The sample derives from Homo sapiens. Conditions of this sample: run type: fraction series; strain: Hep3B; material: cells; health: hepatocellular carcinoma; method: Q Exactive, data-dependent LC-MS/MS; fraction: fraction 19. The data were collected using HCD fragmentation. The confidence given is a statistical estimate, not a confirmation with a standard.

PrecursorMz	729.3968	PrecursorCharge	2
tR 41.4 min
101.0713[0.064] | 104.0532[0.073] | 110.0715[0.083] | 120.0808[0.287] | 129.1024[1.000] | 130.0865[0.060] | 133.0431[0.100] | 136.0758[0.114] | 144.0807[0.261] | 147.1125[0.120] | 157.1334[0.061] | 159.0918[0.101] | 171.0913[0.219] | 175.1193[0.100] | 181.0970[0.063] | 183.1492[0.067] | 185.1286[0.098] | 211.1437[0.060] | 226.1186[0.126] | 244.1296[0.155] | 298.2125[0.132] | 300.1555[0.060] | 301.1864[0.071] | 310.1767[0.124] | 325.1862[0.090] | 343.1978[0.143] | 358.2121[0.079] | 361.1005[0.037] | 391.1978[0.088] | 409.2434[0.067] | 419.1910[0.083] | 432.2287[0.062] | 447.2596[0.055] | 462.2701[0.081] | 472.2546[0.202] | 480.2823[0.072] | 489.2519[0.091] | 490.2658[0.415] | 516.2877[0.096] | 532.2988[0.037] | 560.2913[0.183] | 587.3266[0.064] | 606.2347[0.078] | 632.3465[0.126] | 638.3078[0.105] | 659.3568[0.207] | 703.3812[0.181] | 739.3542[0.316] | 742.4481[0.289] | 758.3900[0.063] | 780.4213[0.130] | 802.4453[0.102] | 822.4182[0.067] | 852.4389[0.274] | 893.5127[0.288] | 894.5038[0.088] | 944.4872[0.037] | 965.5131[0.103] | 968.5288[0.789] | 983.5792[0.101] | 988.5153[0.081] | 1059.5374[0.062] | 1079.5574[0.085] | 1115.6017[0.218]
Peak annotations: [(147.1125, "y1 +K"), (310.1767, "y2 +Y"), (409.2434, "y3 +V"), (480.2823, "y4 +A"), (758.3900, "y6 +FM"), (968.5288, "y8 +PL"), (1115.6017, "y9 +F"), (343.1978, "b3 +VDK"), (490.2658, "b4 +F"), (129.1024, "y1-H2O"), (130.0865, "y1-NH3"), (462.2701, "y4-H2O"), (325.1862, "b3-H2O"), (472.2546, "b4-H2O"), (358.2121, "int. FPL"), (391.1978, "int. DKF"), (489.2519, "int. PLFM"), (560.2913, "int. PLFMA"), (659.3568, "int. PLFMAV"), (104.0532, "imm. M"), (120.0808, "imm. F"), (136.0758, "imm. Y")]
Peptide: VDKFPLFMAVYK
Match confidence: 99%
PTMs: none | Formula: C72H108N14O16S | Monoisotopic mass: 1456.7788 Da | Precursor error: +0.1 ppm | Source protein: Glycerol-3-phosphate dehydrogenase [NAD(+)], cytoplasmic (GPD1, P21695) | Residues whose order the peaks leave open: V1-K3, P5-L6, F7-M8
Probably mixed in: MSC(+57.02)NLITGMFQR (2+), giving y1 175.1193, b5 606.2347, y5 638.3078, y6 739.3542, y7 852.4389